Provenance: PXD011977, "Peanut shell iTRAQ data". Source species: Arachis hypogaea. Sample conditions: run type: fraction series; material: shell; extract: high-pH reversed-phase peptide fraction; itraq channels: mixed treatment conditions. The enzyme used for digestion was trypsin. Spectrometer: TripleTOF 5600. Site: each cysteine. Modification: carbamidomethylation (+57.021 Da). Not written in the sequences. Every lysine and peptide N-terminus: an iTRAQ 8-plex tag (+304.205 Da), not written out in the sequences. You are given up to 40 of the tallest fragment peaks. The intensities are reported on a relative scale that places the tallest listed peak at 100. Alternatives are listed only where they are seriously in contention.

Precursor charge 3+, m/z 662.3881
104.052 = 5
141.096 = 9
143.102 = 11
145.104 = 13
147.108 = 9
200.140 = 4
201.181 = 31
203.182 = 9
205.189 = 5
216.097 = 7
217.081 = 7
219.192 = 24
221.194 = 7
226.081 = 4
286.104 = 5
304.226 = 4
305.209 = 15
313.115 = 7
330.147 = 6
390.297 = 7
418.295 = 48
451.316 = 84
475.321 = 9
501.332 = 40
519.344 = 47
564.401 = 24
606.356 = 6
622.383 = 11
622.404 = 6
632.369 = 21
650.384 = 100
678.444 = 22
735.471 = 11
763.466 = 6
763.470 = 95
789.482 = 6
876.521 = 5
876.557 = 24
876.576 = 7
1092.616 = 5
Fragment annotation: imm(M) 104.05, internal-SQ 216.10, internal-TD 217.08, a1 390.30, b1 418.30, y1 451.32, b2-H2O 501.33, b2 519.34, y2 564.40, a3 622.38, b3-H2O 632.37, b3 650.38, y3 678.44, a4 735.47, b4 763.47, y4-NH3 789.48, b5 876.56, b7 1092.62
Possible peptides:
- LTMLLTDSQNIK, near certain
Explained intensity: 74% | Backbone bonds with an ion: 9 of 11 | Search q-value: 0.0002 | Neutral mass: 1984.142 Da | Residues the ladder does not order: T6-D7, S8-Q9